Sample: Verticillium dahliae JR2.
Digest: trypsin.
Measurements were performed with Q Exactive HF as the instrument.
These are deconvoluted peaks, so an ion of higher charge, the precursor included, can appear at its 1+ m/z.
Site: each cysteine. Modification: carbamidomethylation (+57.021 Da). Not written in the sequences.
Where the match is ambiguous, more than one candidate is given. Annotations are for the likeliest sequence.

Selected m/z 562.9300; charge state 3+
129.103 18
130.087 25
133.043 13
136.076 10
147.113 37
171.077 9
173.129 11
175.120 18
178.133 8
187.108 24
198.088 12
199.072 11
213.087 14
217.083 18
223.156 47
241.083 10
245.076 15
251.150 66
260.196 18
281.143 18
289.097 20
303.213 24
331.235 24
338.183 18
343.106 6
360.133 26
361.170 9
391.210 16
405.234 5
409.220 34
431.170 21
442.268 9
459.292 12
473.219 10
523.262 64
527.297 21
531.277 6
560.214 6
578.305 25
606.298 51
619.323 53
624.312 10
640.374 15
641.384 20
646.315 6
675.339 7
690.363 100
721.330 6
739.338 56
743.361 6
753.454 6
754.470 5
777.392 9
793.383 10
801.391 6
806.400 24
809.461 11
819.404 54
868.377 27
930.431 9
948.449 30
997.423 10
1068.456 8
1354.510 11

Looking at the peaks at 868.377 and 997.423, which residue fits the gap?
The gap equals 129.046 and corresponds to glutamate (E), which has a residue mass of 129.043.

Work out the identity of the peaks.
690.363 y(6)+, 251.150 b(2)+, 523.262 b(5)+, 739.338 b(7)+, 819.404 y(7)+, 619.323 y(5)+, 606.298 b(6)-H2O+, 223.156 a(2)+, 147.113 y(1)+, 409.220 b(4)+, 948.449 y(8)+, 868.377 b(8)+, 360.133 int ACQ, 130.087 y(1)-NH3+, 331.235 y(3)+, 431.170 int ACQA, 289.097 int CQ, 217.083 int TD, 338.183 b(3)+, 129.103 y(1)-H2O+, 260.196 y(2)+, 391.210 b(4)-H2O+, 245.076 int DE, 133.043 Imm-C(cam), 459.292 y(4)+, 199.072 int TD-H2O, 997.423 b(9)+, 624.312 b(6)+, 473.219 int CQAI, 442.268 y(4)-NH3+, 930.431 y(8)-H2O+, 361.170 b(7)-H2O++, 1068.456 b(10)+, 721.330 b(7)-H2O+, 801.391 y(7)-H2O+

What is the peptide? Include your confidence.
HISANTDEEACQAIK
ID confidence: 99%
Not ruled out: none

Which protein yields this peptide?
Uncharacterized protein (VDGE_30297, A0A444RUP2), residues 57 to 71.

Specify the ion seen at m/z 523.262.
For m/z 523.262, the assignment is b(5)+: the first 5 residues (HISAN), charge 1+.

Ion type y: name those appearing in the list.
y1, y2, y3, y4, y5, y6, y7 and y8.